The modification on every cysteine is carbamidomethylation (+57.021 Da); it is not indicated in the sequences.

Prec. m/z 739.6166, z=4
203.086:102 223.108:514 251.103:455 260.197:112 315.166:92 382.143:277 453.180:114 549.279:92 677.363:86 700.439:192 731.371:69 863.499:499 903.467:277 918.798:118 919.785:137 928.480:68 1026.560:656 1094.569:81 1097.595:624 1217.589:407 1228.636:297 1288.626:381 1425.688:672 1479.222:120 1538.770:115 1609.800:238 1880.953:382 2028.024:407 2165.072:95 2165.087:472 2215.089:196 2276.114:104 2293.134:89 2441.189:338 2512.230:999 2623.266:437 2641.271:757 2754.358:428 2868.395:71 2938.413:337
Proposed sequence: SNLEAFEHFGTLAIHAGQEPEKWTSR (confidence 99%)
Mods: none | Intensity explained: 57% | Bond coverage: 15 of 25 | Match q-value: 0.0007 | Protein match: cystathionine gamma-lyase (NEMVEDRAFT_v1g184363, A7S143) | Position in protein: 7-32 | Organism: Nematostella vectensis | Observed mass: 2954.437 Da | Residues whose order the peaks leave open: F6-E7, G10-L12, G17-E19, P20-K22, W23-R26
Annotation: 315.166 b3, 549.279 y4, 903.467 y7, 918.798 y24^3, 1217.589 y10, 1288.626 y11, 1425.688 y12, 1538.770 y13, 1609.800 y14, 1880.953 y17, 2028.024 y18, 2165.087 y19, 2276.114 y20-H2O, 2441.189 y21, 2512.230 y22, 2623.266 y23-H2O, 2641.271 y23, 2754.358 y24, 2868.395 y25

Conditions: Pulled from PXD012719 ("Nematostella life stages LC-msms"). Species of origin: Nematostella vectensis. The sample was digested using trypsin. Acquisition was done on Q Exactive. The peak lists were processed by MaxQuant, which moves fragments of known charge to their 1+ m/z.